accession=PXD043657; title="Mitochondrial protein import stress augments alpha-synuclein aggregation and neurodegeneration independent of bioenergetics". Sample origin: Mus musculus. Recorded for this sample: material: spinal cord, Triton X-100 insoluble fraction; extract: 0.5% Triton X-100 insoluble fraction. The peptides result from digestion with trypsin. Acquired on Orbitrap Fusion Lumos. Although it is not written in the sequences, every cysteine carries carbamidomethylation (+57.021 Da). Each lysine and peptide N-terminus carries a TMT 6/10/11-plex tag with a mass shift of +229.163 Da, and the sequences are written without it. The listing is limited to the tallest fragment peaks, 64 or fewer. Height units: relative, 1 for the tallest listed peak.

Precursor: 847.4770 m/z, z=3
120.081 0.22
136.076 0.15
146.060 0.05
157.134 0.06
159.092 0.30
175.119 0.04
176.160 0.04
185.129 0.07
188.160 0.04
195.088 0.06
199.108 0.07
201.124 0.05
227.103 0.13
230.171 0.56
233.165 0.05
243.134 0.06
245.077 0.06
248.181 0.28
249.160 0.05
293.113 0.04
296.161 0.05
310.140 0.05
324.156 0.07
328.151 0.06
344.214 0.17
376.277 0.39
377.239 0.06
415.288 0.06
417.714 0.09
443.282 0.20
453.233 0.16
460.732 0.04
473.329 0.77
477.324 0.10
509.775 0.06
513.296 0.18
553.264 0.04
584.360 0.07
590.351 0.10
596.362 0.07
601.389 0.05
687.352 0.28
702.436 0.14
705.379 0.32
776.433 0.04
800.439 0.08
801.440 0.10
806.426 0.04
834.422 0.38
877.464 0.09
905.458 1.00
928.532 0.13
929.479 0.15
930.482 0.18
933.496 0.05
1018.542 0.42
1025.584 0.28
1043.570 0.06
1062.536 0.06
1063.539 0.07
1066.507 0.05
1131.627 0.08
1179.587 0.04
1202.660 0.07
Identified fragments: 376.277 [y1]; 473.329 [y2]; 601.389 [y3]; 702.436 [y4]; 928.532 [y6]; 1025.584 [y7]; 513.296 [y7++]; 344.214 [b1]; 443.282 [b2]; 590.351 [b3]; 705.379 [b4]; 834.422 [b5]; 905.458 [b6]; 1018.542 [b7]; 1131.627 [b8]; 1202.660 [b9]; 584.360 [y3-NH3]; 415.288 [a2]; 806.426 [a5]; 877.464 [a6]; 157.134 [int AI-CO]; 185.129 [int AI]; 199.108 [int EP-CO]; 227.103 [int EP]; 243.134 [int LE]; 245.077 [int DE]; 310.140 [int PET-H2O]; 324.156 [int EPP]; 328.151 [int PET]; 553.264 [int PPETQ]; 120.081 [imm F]; 230.171 [whole tag]
Candidate sequences:
* NVFDEAILAALEPPETQPK | high
PTMs: only the fixed ones | Chemical formula: C110[13C]8H188N24[15N]2O35 | Calculated mass: 2539.3940 Da | Matched intensity: 68% | Bonds covered: 15 of 18 | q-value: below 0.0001 | Observed mass: 2539.409 Da | Stretches of unproven order: A10-E12, P14-E15